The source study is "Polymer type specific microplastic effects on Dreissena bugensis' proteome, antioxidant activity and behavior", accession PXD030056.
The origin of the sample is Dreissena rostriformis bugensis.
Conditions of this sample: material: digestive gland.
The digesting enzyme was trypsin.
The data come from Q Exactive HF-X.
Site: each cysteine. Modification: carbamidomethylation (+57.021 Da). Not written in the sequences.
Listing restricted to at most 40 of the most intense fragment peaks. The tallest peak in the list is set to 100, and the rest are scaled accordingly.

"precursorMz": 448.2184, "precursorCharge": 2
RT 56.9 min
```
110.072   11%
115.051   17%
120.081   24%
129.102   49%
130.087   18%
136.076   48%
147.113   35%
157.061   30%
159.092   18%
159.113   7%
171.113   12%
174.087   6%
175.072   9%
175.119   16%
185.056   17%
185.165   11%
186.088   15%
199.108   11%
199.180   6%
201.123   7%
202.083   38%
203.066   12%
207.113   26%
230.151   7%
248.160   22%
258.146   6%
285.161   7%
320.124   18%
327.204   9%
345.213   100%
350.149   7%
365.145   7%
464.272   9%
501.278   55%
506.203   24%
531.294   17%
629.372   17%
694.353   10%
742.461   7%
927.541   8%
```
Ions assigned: 147.113 -> y1, 248.160 -> y2, 345.213 -> y3, 531.294 -> y4, 694.353 -> y5, 202.083 -> b2, 365.145 -> b3, 129.102 -> y1-H2O, 130.087 -> y1-NH3, 230.151 -> y2-H2O, 327.204 -> y3-H2O, 185.056 -> b2-NH3, 174.087 -> a2, 171.113 -> internal PT-CO, 199.108 -> internal PT, 350.149 -> internal YW, 136.076 -> immonium Y, 159.092 -> immonium W
Proposed sequence: SNYWPTK - almost certain
Modified residues: none | Calculated monoisotopic mass: 894.4236 Da | Precursor error: -1.5 ppm | Explained intensity: 56% | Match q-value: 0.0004 | From protein: Glycoside hydrolase family 38 N-terminal domain-containing protein (DPMN_140453, A0A9D4JLR3) | Location: 542-548 | Precursor neutral mass: 894.422 Da | Order not fixed by the main ion series: S1-N2